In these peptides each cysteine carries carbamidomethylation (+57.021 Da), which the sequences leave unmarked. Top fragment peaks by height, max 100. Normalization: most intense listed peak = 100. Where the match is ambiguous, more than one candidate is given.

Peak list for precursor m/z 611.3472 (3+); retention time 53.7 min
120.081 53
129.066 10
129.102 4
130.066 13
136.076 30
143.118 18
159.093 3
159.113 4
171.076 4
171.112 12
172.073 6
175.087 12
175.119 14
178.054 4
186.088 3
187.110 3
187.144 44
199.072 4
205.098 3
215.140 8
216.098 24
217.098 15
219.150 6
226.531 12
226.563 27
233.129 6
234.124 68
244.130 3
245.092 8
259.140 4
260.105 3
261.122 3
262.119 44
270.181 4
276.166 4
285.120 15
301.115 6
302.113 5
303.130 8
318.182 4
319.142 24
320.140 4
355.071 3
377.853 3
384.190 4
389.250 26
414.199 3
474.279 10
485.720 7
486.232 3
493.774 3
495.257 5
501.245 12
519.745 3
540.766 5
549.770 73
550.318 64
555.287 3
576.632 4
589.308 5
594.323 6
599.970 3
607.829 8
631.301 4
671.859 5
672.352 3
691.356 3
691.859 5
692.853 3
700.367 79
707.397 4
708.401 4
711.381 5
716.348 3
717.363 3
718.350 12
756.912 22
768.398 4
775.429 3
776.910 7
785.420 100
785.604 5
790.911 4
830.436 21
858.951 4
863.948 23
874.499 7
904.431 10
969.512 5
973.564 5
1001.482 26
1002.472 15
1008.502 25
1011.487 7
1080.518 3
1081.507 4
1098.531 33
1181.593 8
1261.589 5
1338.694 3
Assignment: AVFVGANSLVVSDKAVGAK
ID confidence: 90%
Calculated monoisotopic mass: 1831.0203 Da
Cleavages seen: 7 of 18
Neutral mass: 1831.020 Da
Residues whose order the peaks leave open: A1-V2, A6-L9, S12-K19
Peak assignments: immonium F (120.081), y1-H2O+ (129.102), a2+ (143.118), b2+ (171.112), b3+ (318.182), b5+ (474.279), y15++ (708.401), y8+ (775.429), y9+ (874.499), y10+ (973.564)
Probably mixed in: TNSVGLYPPWEDGGRGK, 3+, precursor 611.64. Ions: b2+ (216.098), b3+ (303.130), y6+ (589.308), y7+ (718.350), y8+ (904.431), y9+ (1001.482), y10+ (1098.531), y11+ (1261.589)

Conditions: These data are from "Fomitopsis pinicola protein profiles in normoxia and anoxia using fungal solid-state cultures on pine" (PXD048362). Source species: Fomitopsis pinicola. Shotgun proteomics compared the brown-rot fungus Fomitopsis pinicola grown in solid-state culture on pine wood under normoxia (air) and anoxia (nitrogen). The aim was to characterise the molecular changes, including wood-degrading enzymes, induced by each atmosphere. The sample was digested using trypsin. The measurements were made on Orbitrap Exploris 480.